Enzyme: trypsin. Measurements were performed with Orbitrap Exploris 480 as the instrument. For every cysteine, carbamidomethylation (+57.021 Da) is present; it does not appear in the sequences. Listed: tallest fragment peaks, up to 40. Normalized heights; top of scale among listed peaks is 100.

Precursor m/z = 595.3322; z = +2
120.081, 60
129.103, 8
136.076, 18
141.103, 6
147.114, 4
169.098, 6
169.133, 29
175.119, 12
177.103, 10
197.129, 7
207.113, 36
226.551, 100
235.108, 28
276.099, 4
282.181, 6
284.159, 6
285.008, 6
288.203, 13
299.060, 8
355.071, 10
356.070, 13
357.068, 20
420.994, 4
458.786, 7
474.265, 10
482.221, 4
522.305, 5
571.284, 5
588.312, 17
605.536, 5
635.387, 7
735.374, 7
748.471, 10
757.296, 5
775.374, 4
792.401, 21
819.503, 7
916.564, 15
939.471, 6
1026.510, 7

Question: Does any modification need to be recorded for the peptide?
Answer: No reportable modification.

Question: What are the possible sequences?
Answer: DGTPALIAYLR, 99%

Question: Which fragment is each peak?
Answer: 136.076 immonium Y, 175.119 y_1, 288.203 y_2, 458.786 y_8++, 522.305 y_4, 635.387 y_5, 748.471 y_6, 819.503 y_7, 916.564 y_8